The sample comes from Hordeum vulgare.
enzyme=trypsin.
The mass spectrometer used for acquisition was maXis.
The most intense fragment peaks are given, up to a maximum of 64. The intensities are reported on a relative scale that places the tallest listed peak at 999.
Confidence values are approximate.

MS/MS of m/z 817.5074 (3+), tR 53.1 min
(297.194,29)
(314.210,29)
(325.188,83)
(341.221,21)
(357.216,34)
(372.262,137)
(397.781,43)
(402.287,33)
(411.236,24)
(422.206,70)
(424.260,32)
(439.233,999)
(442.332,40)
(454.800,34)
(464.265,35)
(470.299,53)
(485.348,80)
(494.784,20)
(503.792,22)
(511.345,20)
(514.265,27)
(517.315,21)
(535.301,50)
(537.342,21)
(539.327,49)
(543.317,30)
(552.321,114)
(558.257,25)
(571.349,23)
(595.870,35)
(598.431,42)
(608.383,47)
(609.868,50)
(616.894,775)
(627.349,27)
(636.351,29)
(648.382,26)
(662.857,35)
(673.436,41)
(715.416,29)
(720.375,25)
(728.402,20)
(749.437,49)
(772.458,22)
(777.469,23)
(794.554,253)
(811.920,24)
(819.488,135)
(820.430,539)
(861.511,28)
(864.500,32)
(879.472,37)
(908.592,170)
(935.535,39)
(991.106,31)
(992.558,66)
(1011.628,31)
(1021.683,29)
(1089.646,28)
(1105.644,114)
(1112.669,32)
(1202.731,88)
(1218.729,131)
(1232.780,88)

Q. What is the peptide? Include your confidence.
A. LLSGVTIAHGGVIPNINPVLLPKK
Conf.: 99%

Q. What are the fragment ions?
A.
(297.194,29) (?)
(314.210,29) (b3)
(325.188,83) (internal IPN)
(341.221,21) (?)
(357.216,34) (internal LSGV)
(372.262,137) (y3)
(397.781,43) (y7²⁺)
(402.287,33) (?)
(411.236,24) (?)
(422.206,70) (?)
(424.260,32) (internal VIPN)
(439.233,999) (internal PNIN)
(442.332,40) (?)
(454.800,34) (y8²⁺)
(464.265,35) (?)
(470.299,53) (b5)
(485.348,80) (y4)
(494.784,20) (b11-H2O²⁺)
(503.792,22) (b11²⁺)
(511.345,20) (y9²⁺)
(514.265,27) (?)
(517.315,21) (?)
(535.301,50) (?)
(537.342,21) (?)
(539.327,49) (?)
(543.317,30) (?)
(552.321,114) (?)
(558.257,25) (?)
(571.349,23) (b6)
(595.870,35) (?)
(598.431,42) (y5)
(608.383,47) (y11-NH3²⁺)
(609.868,50) (b13²⁺)
(616.894,775) (y11²⁺)
(627.349,27) (?)
(636.351,29) (?)
(648.382,26) (?)
(662.857,35) (?)
(673.436,41) (y12²⁺)
(715.416,29) (b15²⁺)
(720.375,25) (?)
(728.402,20) (?)
(749.437,49) (?)
(772.458,22) (?)
(777.469,23) (?)
(794.554,253) (y7)
(811.920,24) (?)
(819.488,135) (?)
(820.430,539) (?)
(861.511,28) (?)
(864.500,32) (?)
(879.472,37) (?)
(908.592,170) (y8)
(935.535,39) (?)
(991.106,31) (y19²⁺)
(992.558,66) (?)
(1011.628,31) (?)
(1021.683,29) (y9)
(1089.646,28) (?)
(1105.644,114) (b12)
(1112.669,32) (y22²⁺)
(1202.731,88) (?)
(1218.729,131) (b13)
(1232.780,88) (y11)

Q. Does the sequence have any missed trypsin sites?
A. 1 in total, after K23.

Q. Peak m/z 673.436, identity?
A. The annotation at m/z 673.436 is y12²⁺, which stands for the last 12 residues (IPNINPVLLPKK), charge 2+.